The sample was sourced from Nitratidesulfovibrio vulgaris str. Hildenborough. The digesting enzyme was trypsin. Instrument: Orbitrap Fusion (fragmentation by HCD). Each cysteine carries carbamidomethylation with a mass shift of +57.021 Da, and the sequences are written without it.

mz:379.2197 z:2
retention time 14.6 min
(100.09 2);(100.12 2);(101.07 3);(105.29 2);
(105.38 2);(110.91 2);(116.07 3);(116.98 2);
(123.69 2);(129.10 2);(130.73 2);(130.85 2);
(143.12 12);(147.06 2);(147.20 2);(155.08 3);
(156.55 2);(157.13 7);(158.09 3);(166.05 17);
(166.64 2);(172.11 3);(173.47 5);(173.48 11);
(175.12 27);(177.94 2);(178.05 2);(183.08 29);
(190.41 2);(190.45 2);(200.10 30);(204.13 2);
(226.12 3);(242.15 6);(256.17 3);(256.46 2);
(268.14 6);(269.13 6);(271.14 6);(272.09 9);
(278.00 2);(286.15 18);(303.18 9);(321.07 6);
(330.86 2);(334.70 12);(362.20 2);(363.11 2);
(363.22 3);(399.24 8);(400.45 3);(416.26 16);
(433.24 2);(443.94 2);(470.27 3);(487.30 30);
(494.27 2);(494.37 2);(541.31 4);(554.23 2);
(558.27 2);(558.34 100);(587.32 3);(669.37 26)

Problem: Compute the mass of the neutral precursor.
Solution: 756.425 Da, obtained as 2 × (m/z − 1.00728).

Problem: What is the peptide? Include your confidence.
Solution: AQAALQR
Chance of being right: 0.99

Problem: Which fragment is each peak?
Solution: y1+ +R = 175.12, y2+ +Q = 303.18, y3+ +L = 416.26, y4+ +A = 487.30, y5+ +A = 558.34, b2+ +AQ = 200.10, b3+ +A = 271.14, y1-NH3+ = 158.09, y2-NH3+ = 286.15, y3-NH3+ = 399.24, y4-NH3+ = 470.27, y5-NH3+ = 541.31, y6-NH3+ = 669.37, b2-NH3+ = 183.08, a2+ = 172.11, internal-LQ = 242.15, internal-AAL = 256.17, Imm-Q = 101.07

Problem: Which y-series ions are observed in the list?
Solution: y1, y2, y3, y4 and y5.